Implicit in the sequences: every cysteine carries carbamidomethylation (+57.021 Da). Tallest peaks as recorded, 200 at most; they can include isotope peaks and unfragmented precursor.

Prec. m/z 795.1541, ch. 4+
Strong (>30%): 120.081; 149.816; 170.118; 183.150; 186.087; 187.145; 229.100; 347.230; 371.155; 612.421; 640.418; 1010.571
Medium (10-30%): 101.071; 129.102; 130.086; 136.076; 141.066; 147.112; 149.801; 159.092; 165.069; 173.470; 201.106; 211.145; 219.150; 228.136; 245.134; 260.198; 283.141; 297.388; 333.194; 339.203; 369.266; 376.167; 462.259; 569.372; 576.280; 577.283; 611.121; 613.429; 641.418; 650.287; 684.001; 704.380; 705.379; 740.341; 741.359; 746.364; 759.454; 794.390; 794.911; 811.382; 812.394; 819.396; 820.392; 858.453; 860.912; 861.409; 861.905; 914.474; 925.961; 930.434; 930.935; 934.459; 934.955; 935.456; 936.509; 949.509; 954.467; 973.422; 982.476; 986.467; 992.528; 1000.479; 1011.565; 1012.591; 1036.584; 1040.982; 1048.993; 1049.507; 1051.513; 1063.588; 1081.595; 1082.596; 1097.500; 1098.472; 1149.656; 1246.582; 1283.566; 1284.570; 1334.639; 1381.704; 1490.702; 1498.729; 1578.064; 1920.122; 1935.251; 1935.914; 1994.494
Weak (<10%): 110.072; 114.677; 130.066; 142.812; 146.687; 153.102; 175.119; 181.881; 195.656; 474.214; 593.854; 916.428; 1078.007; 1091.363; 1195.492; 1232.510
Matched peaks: none
Best hit: unassigned
Measured neutral mass: 3176.587 Da

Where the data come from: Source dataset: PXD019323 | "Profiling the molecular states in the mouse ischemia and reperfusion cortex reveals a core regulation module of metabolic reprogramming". The biological source of the sample is Mus musculus. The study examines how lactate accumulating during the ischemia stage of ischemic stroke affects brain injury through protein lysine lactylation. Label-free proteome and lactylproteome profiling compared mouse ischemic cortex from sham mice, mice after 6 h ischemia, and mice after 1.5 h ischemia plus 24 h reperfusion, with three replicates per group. Proteins were digested with trypsin. Fragment spectra were generated by HCD and measured on Q Exactive Plus.